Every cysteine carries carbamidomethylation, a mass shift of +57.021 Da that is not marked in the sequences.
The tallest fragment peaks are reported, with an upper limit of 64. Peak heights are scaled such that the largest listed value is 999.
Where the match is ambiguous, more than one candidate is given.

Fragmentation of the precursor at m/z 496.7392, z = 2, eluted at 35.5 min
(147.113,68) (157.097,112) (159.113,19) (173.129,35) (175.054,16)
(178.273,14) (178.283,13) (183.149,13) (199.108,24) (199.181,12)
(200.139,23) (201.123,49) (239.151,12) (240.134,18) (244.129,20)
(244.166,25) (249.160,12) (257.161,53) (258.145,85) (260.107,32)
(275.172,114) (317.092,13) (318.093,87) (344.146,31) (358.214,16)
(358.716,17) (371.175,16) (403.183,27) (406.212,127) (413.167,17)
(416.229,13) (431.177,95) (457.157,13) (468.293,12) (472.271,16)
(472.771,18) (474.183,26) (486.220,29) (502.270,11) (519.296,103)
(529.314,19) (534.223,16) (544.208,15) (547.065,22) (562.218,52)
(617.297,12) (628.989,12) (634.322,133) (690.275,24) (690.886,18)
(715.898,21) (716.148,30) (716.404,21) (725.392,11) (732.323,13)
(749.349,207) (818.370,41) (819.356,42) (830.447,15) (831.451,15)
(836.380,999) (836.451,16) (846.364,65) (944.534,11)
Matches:
1. (carb)-ISDDLMQK: fair, 80%
2. other: speculative, 20%
Measured neutral mass: 991.464 Da
Fragment assignments: 147.11: y1, 157.10: b1, 244.13: b2, 257.16: y2-18, 258.15: y2-17, 260.11: internal-MQ, 275.17: y2, 318.09: internal-SDD, 344.15: internal-DDL, 406.21: y3, 431.18: internal-SDDL, 474.18: b4, 502.27: y4-17, 519.30: y4, 617.30: y5-17, 634.32: y5, 732.32: y6-17, 749.35: y6, 818.37: y7-18, 819.36: y7-17, 836.38: y7, 846.36: b7

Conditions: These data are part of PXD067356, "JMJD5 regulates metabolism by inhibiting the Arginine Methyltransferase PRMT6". The study's record names Homo sapiens and Mus musculus. The study asks how the dioxygenase JMJD5 acts on its targets and identifies arginine hydroxylation of ISY1, which then inhibits PRMT6. These runs analyse ISY1 in the presence of wild-type or catalytically dead JMJD5, in triplicate, presumably to detect the JMJD5-dependent hydroxylation. Sample details: genotype: JMJD5 catalytically dead mutant. The digesting enzyme was trypsin. Fragment spectra were generated by HCD and measured on Orbitrap Fusion Lumos.